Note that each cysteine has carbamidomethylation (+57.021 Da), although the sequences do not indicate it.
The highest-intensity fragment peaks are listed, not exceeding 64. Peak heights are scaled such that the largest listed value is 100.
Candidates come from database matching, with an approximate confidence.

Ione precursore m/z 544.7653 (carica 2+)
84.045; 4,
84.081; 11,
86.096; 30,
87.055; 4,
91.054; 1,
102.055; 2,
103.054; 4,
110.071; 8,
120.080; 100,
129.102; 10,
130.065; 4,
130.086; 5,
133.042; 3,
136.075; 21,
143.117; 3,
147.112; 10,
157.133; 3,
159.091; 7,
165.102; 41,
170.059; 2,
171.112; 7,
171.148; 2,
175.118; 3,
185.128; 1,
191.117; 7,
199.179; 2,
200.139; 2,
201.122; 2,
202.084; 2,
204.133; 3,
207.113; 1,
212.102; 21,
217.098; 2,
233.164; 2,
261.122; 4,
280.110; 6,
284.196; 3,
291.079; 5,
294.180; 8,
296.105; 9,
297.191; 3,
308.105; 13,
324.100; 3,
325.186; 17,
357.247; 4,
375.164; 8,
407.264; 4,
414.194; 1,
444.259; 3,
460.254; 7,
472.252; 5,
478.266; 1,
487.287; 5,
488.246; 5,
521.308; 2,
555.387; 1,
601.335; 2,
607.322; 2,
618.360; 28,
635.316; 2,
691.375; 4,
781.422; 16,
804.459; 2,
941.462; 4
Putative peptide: FCYPNIFK (99%)
Explained intensity: 68%; Cleavages seen: 6 of 7; Measured neutral mass: 1087.516 Da; Order not shown by the fragments: F1-C2
Fragment assignments:
immonium F: 120.080
immonium L/I: 86.096
y5: 618.360
internal PN: 212.102
immonium Y: 136.075
internal PNI: 325.186
y6: 781.422
b2: 308.105
immonium K-NH3: 84.081
y1: 147.112
y1-H2O: 129.102
internal CY-CO: 296.105
y2: 294.180
internal YPN: 375.164
a2: 280.110
y1-NH3: 130.086
internal YPNI: 488.246
internal PNIF: 472.252
y3: 407.264
immonium N: 87.055
internal YP: 261.122
immonium C(cam): 133.042
internal CY: 324.100
y4: 521.308
y5-NH3: 601.335
Probable second peptide in the scan: VALIGFPSVGK [z=2] - b2 171.112, y2 204.133, b3 284.196, y5 487.287, y7 691.375, y8 804.459

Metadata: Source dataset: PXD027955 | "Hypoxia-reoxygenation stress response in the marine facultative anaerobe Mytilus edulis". Sample from Mytilus edulis. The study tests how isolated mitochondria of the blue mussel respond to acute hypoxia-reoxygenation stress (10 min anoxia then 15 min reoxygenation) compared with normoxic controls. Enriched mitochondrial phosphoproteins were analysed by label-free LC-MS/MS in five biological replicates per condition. Experimental condition: material: digestive gland mitochondria; extract: phosphoprotein enrichment; treatment: normoxic control. Digestion protease: trypsin. Data were collected on Q Exactive.